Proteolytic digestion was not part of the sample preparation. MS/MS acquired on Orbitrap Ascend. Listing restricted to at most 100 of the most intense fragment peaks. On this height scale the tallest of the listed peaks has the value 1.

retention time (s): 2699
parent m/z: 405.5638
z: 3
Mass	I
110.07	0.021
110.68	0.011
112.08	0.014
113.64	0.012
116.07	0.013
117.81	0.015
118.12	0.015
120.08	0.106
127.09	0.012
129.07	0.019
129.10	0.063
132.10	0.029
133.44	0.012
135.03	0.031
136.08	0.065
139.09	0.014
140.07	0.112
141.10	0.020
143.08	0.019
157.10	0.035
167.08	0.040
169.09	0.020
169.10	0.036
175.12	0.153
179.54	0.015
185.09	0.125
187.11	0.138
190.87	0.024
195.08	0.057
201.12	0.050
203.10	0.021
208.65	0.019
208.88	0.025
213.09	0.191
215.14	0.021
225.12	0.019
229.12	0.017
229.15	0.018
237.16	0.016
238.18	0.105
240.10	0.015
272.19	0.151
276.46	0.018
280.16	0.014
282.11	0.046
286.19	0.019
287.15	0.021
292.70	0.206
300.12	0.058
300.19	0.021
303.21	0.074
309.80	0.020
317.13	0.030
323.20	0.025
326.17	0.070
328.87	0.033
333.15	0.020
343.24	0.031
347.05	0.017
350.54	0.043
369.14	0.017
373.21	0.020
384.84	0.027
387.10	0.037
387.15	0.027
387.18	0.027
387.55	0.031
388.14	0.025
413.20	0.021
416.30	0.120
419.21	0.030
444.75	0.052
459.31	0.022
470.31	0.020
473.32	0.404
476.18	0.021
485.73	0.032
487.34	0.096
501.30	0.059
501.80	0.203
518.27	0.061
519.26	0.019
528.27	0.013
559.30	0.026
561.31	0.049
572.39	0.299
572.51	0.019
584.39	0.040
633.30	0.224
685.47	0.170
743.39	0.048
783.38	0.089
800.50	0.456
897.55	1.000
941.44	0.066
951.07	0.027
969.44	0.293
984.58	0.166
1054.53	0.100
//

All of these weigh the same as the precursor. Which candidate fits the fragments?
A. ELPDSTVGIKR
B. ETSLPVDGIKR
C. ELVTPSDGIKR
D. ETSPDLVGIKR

D, i.e. ETSPDLVGIKR. b and y ion matches: 7 for A, 9 for B, 6 for C and 12 for D.

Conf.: 0.99
Fragment annotation: 129.10 is int VG-CO, 157.10 is int VG, 167.08 is int SP-H2O, 175.12 is y1, 185.09 is int SP, 201.12 is int DL-CO, 203.10 is a2, 208.65 is y3^2, 213.09 is b2-H2O, 229.12 is int DL, 237.16 is y4^2, 286.19 is y2-NH3, 300.12 is b3-H2O, 303.21 is y2, 326.17 is int PDL, 328.87 is y9^3, 343.24 is y6^2, 413.20 is int SPDL, 416.30 is y3, 473.32 is y4, 572.39 is y5, 685.47 is y6, 800.50 is y7, 897.55 is y8, 984.58 is y9
Looks chimeric with: DVFRDPALKR/3 at m/z 406.23, with 487.34 is y4, 518.27 is b4, 584.39 is y5, 633.30 is b5